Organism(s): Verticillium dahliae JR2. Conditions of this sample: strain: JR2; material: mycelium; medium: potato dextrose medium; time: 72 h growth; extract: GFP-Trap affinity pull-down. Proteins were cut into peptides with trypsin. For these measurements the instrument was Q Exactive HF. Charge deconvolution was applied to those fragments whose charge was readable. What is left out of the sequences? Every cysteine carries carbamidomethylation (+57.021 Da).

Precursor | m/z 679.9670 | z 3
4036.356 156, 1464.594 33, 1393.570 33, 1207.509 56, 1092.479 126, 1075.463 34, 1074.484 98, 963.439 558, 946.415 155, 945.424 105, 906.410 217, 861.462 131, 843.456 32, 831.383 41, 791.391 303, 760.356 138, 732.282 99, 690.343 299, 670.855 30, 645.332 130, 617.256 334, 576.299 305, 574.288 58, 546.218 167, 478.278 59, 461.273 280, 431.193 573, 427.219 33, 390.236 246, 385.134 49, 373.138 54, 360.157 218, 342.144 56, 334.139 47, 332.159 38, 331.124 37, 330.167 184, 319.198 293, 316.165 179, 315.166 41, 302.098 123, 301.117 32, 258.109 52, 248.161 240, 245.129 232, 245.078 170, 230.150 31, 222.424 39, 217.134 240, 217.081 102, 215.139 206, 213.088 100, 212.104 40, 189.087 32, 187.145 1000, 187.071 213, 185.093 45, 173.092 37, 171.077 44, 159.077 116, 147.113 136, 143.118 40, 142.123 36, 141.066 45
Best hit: TIDPFADADEGDTNDAAATK
Certainty: secure, 99%
PTMs: none; Formula: C84H128N22O37; Calculated monoisotopic mass: 2036.8811 Da; Error: -0.9 ppm; Intensity explained: 88%; Cleavages seen: 18 of 19; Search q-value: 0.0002; Observed mass: 2036.879 Da; Order not shown by the fragments: T1-I2
Identified fragments:
147.113 y1
248.161 y2
319.198 y3
390.236 y4
461.273 y5
576.299 y6
690.343 y7
791.391 y8
906.410 y9
963.439 y10
1092.479 y11
1207.509 y12
1393.570 y14
1464.594 y15
215.139 b2
330.167 b3
427.219 b4
574.288 b5
645.332 b6
760.356 b7
831.383 b8
946.415 b9
1075.463 b10
230.150 y2-H2O
945.424 y10-H2O
187.145 a2
159.077 internal AD-CO
173.092 internal AT
185.093 internal DP-CO
187.071 internal AD
189.087 internal DT-CO
213.088 internal DP
217.081 internal DT
217.134 internal PF-CO
245.078 internal DE
245.129 internal PF
258.109 internal ADA
301.117 internal NDA
302.098 internal DAD
315.166 internal AAAT
316.165 internal PFA
331.124 internal DTN
334.139 internal FAD
360.157 internal DPF
373.138 internal ADAD
431.193 internal DPFA
617.256 internal PFADAD